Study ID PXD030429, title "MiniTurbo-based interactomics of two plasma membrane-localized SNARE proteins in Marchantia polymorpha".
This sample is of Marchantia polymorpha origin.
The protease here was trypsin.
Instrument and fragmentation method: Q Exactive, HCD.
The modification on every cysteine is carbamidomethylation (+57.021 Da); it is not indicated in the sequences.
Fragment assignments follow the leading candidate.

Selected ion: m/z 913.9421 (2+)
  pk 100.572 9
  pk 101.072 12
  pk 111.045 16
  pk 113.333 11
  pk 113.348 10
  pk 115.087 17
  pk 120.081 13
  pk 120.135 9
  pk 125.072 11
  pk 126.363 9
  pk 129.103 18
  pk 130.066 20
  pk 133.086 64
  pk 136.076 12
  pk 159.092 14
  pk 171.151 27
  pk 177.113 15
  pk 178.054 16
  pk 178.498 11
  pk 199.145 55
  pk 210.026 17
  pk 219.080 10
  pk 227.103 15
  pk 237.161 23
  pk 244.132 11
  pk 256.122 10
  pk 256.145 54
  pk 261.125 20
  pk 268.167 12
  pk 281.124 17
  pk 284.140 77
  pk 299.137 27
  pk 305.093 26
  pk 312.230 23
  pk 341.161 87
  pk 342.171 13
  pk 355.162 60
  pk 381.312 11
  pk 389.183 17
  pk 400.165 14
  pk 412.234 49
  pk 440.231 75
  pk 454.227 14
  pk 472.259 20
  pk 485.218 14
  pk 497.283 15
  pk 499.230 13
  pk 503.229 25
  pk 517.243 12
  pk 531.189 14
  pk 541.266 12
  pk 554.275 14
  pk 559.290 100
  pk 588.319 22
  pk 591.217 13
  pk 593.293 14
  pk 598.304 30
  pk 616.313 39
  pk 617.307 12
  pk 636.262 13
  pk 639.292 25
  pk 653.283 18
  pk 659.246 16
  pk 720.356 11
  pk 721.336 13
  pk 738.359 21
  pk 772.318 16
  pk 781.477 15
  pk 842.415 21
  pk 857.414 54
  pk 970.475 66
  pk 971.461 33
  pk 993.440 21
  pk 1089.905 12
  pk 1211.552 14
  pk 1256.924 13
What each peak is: {"559.290": "y5", "857.414": "y8", "1211.552": "y11", "199.145": "b2", "312.230": "b3", "472.259": "b4", "616.313": "b6", "842.415": "b8", "970.475": "b9", "598.304": "b6-H2O", "171.151": "a2", "588.319": "a6", "281.124": "int(PSN-H2O)", "299.137": "int(PSN)", "305.093": "int(CGS)", "341.161": "int(PWG)", "355.162": "int(PEQ)", "440.231": "int(PWGV)", "485.218": "int(SNPW)", "639.292": "int(PSNPWG)", "101.072": "immonium Q", "159.092": "immonium W"}
Matches:
#1 VVICGSPEQPSNPWGVT (85%)
#2 something else (15%)
PTMs: only the fixed ones
Molecular formula: C80H123N21O26S
Calculated mass: 1825.8669 Da
Error: +1.5 ppm
Cleavages seen: 7 of 16
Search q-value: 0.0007
Source protein: ARID domain-containing protein (AXG93_1962s1690, A0A176WG42)
Organism: Marchantia polymorpha
Cleavage: one end was not made by the enzyme
Stretches of unproven order: G5-S6, P7-E8, P10-N12, P13-T17